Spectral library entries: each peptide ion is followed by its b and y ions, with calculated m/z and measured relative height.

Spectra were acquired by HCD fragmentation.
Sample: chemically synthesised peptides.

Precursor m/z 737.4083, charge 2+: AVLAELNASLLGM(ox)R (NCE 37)
-----
171.11/1.000 [b2]
175.12/0.240 [y1]
284.20/0.750 [b3]
322.15/0.030 [y2]
355.23/0.200 [b4]
379.18/0.240 [y3]
484.28/0.120 [b5]
492.26/0.170 [y4]
597.36/0.020 [b6]
605.34/0.140 [y5]
692.38/0.250 [y6]
763.41/0.190 [y7]
782.44/0.060 [b8]
877.46/0.310 [y8]
990.54/0.200 [y9]
1119.58/0.140 [y10]
1190.62/0.130 [y11]
1303.70/0.020 [y12]
-----

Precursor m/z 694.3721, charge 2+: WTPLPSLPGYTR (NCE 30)
-----
175.12/0.030 [y1]
288.13/0.100 [b2]
385.19/0.020 [b3]
445.74/0.440 [y8++]
496.25/0.010 [y4]
498.27/0.020 [b4]
502.28/0.030 [y9++]
550.81/0.050 [y10++]
593.30/0.260 [y5]
601.33/0.030 [y11++]
706.39/0.040 [y6]
793.42/0.070 [y7]
890.47/1.000 [y8]
1003.56/0.060 [y9]
1100.61/0.420 [y10]
-----

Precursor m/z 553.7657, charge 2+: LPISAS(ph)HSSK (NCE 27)
-----
147.11/0.100 [y1]
211.14/0.420 [b2]
234.14/0.080 [y2]
324.23/0.150 [b3]
411.26/0.070 [b4]
497.22/1.000 [y9++]
625.23/0.080 [y5]
696.27/0.090 [y6]
783.30/0.380 [y7]
896.39/0.260 [y8]
993.44/0.120 [y9]
-----

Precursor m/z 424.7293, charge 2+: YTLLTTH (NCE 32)
-----
156.08/1.000 [y1]
257.12/0.630 [y2]
265.12/0.250 [b2]
358.17/0.530 [y3]
471.26/0.380 [y4]
584.34/0.430 [y5]
685.39/0.200 [y6]
-----

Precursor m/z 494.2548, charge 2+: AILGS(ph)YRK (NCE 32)
-----
147.11/0.110 [y1]
185.13/1.000 [b2]
298.21/0.060 [b3]
303.21/0.030 [y2]
345.65/0.010 [y5++]
402.19/0.130 [y6++]
458.74/0.020 [y7++]
466.28/0.150 [y3]
633.28/0.030 [y4]
690.30/0.110 [y5]
803.38/0.370 [y6]
-----

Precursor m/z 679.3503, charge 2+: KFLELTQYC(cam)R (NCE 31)
-----
175.12/0.060 [y1]
276.17/0.160 [b2]
335.15/0.050 [y2]
389.25/0.100 [b3]
498.21/0.090 [y3]
518.30/0.070 [b4]
626.27/0.140 [y4]
631.38/0.060 [b5]
727.32/0.470 [y5]
732.43/0.020 [b6]
840.40/0.510 [y6]
860.49/0.020 [b7]
969.45/0.650 [y7]
1082.53/1.000 [y8]
1229.60/0.620 [y9]
-----

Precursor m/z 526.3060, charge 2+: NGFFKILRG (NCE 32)
-----
172.07/0.340 [b2]
232.14/0.060 [y2]
293.71/0.040 [y5++]
319.14/0.470 [b3]
345.22/0.200 [y3]
367.24/0.170 [y6++]
440.77/0.230 [y7++]
458.31/0.580 [y4]
469.28/0.370 [y8++]
488.79/0.050 [b8++]
586.40/0.660 [y5]
733.47/1.000 [y6]
880.54/0.140 [y7]
937.56/0.070 [y8]
-----

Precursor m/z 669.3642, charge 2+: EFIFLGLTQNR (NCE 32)
-----
175.12/0.040 [y1]
277.12/0.430 [b2]
289.16/0.040 [y2]
390.20/0.200 [b3]
417.22/0.050 [y3]
518.27/0.170 [y4]
537.27/0.050 [b4]
631.35/0.120 [y5]
688.37/1.000 [y6]
801.46/0.480 [y7]
948.53/0.650 [y8]
1061.61/0.160 [y9]
-----

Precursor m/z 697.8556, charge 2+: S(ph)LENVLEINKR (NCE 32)
-----
175.12/0.260 [y1]
281.09/0.080 [b2]
410.13/0.090 [b3]
417.26/0.110 [y3]
493.29/0.170 [y8++]
530.34/0.250 [y4]
557.81/0.200 [y9++]
659.38/0.490 [y5]
772.47/1.000 [y6]
871.54/0.250 [y7]
985.58/0.680 [y8]
1114.62/0.150 [y9]
-----

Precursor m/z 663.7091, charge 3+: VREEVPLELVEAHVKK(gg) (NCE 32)
-----
256.18/0.020 [b2]
261.16/0.160 [y1]
307.17/0.020 [b5++]
313.19/0.060 [y4++]
348.71/0.050 [y5++]
355.70/0.240 [b6++]
385.22/0.010 [b3]
389.25/0.290 [y2]
412.24/0.040 [b7++]
413.23/0.060 [y6++]
462.77/0.110 [y7++]
476.76/0.310 [b8++]
488.32/0.200 [y3]
514.26/0.150 [b4]
519.31/0.050 [y8++]
533.30/0.090 [b9++]
582.83/0.040 [b10++]
583.83/0.030 [y9++]
613.33/0.710 [b5]
625.38/0.240 [y4]
647.36/0.030 [b11++]
688.90/0.020 [y11++]
696.42/0.250 [y5]
751.40/0.090 [b13++]
800.94/0.050 [b14++]
823.47/0.320 [b7]
825.46/0.410 [y6]
864.99/0.030 [b15++]
924.53/0.310 [y7]
952.51/1.000 [b8]
1037.61/0.180 [y8]
1065.59/0.340 [b9]
1164.66/0.060 [b10]
1166.65/0.060 [y9]
1279.74/0.020 [y10]
1293.70/0.060 [b11]
1364.74/0.080 [b12]
-----

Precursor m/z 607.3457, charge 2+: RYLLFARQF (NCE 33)
-----
166.09/0.650 [y1]
294.14/0.100 [y2]
320.17/0.060 [b2]
450.25/0.100 [y3]
460.78/1.000 [b7++]
521.28/0.150 [y4]
524.81/0.380 [b8++]
546.34/0.530 [b4]
668.35/0.280 [y5]
693.41/0.560 [b5]
764.45/0.410 [b6]
781.44/0.460 [y6]
894.52/0.490 [y7]
1057.58/0.730 [y8]
-----

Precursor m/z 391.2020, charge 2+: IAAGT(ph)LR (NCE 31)
-----
175.12/0.800 [y1]
185.13/1.000 [b2]
288.20/1.000 [y2]
526.24/0.110 [y4]
597.28/0.540 [y5]
668.31/0.630 [y6]
-----